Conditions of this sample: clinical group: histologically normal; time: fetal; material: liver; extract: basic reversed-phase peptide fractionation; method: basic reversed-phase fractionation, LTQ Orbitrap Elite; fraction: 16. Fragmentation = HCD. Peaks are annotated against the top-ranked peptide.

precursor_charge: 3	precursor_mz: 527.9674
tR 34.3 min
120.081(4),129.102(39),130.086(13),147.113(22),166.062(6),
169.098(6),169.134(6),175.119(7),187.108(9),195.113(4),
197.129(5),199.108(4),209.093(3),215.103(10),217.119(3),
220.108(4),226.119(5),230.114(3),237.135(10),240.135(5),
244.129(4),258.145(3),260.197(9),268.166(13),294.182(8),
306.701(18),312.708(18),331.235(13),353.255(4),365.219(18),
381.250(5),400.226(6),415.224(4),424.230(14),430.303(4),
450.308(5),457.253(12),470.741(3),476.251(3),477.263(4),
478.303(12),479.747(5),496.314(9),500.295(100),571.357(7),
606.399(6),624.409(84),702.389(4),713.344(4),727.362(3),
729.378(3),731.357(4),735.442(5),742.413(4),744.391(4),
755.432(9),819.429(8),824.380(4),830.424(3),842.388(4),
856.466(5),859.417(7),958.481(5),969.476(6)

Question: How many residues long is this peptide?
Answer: Length: 14 residues.

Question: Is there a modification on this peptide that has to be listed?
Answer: Modifications to report: none.

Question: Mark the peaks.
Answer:
147.113	y_1
260.197	y_2
331.235	y_3
430.303	y_4
624.409	y_6
312.708	y_6^2+
215.103	b_2
729.378	b_6
830.424	b_7
958.481	b_8
479.747	b_8^2+
129.102	y_1-H2O
130.086	y_1-NH3
735.442	y_7-NH3
470.741	b_8-H2O^2+
187.108	a_2
268.166	int(PVA)
294.182	int(PPV)
365.219	int(PPVA)
381.250	int(PVAL)
478.303	int(PPVAL)

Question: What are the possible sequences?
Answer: VDKKEETQPPVALK (confidence 99%)